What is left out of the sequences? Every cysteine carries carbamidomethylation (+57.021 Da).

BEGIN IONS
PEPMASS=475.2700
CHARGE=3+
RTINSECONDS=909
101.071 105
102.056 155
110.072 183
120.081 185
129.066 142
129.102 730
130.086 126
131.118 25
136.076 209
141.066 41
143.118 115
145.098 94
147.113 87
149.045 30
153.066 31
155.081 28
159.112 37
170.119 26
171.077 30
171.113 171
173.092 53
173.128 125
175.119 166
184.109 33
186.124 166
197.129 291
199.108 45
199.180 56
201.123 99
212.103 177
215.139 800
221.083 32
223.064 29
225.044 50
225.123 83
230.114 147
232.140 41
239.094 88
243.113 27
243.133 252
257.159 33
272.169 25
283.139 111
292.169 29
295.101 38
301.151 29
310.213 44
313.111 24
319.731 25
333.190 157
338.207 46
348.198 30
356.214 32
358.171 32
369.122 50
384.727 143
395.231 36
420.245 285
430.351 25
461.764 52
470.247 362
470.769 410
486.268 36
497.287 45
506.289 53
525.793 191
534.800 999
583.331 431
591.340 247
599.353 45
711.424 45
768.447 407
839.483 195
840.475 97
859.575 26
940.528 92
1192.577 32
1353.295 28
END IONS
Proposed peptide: ELIGATAGKLHTGR
Est. probability: 99%
PTMs: none | Calculated mass: 1422.7943 Da | Backbone bonds with an ion: 12 of 13 | Organism: Homo sapiens | Precursor neutral mass: 1422.788 Da | Residues whose order the peaks leave open: E1-L2
Assignments:
- 101.07: GA-CO internal
- 102.06: a1+
- 110.07: immonium H
- 129.07: GA internal
- 143.12: IG-CO internal
- 145.10: AT-CO internal
- 155.08: AT-H2O internal
- 171.11: IG internal
- 173.09: AT internal
- 175.12: y1+
- 186.12: GK internal
- 212.10: GAT-H2O internal
- 215.14: a2+
- 225.12: b2-H2O+
- 230.11: GAT internal
- 232.14: y2+
- 243.13: b2+
- 257.16: AGK internal
- 292.17: y5++
- 301.15: GATA internal
- 333.19: y3+
- 338.21: b3-H2O+
- 356.21: b3+
- 384.73: y7++
- 395.23: b4-H2O+
- 420.25: y8++
- 461.76: y9-H2O++
- 470.25: y4+
- 470.77: y9++
- 497.29: y10-H2O++
- 506.29: y10++
- 525.79: y11-H2O++
- 534.80: y11++
- 583.33: y5+
- 591.34: y12++
- 711.42: y6+
- 768.45: y7+
- 839.48: y8+
- 940.53: y9+

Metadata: The sample comes from Homo sapiens. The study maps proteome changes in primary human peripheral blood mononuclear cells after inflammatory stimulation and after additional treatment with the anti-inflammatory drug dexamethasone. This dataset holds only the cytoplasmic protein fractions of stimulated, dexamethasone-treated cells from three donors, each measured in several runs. Experimental condition: material: peripheral blood mononuclear cells; treatment: inflammatory stimulation plus dexamethasone; extract: cytoplasmic proteins. The proteins were cleaved with trypsin. The peptide ions were fragmented by HCD.